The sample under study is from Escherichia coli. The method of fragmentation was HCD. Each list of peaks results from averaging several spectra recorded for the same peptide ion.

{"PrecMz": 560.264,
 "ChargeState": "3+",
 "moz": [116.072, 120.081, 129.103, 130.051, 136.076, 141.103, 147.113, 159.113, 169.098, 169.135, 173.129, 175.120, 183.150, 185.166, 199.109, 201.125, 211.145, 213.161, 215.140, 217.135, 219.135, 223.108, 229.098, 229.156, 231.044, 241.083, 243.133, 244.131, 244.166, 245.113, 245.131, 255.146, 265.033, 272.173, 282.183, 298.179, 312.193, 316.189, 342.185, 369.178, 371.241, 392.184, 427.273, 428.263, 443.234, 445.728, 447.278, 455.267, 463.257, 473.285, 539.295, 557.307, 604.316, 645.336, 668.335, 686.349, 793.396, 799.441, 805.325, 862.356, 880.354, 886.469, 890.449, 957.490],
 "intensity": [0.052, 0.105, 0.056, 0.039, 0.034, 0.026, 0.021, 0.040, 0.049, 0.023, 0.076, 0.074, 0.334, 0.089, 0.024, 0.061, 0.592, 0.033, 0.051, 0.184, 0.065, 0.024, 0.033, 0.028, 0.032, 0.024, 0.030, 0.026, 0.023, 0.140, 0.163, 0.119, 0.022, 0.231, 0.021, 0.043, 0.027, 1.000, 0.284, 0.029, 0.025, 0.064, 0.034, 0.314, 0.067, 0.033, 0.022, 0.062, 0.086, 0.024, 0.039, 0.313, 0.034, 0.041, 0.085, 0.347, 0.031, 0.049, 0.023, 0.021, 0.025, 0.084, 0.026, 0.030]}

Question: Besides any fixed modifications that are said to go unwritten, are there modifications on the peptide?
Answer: Modified: yes (glutathionylation on C3).

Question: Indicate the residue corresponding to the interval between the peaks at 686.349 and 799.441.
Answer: Here the gap is 113.092, a match for leucine or isoleucine (L/I) with its residue mass of 113.084.

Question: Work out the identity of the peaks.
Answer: {"y1+": 175.12, "a2+": 185.17, "b2+": 213.16, "y2-NH3+": 255.15, "y2+": 272.17, "y3+": 371.24, "y4+": 428.26, "y5-H2O+": 539.30, "y5+": 557.31, "y6-H2O+": 668.34, "y6+": 686.35, "y7+": 799.44, "b6-H2O+": 862.36, "b6+": 880.35, "y8+": 886.47}

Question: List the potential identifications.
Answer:
  VLC(gsh)TASIEEGVPR | confident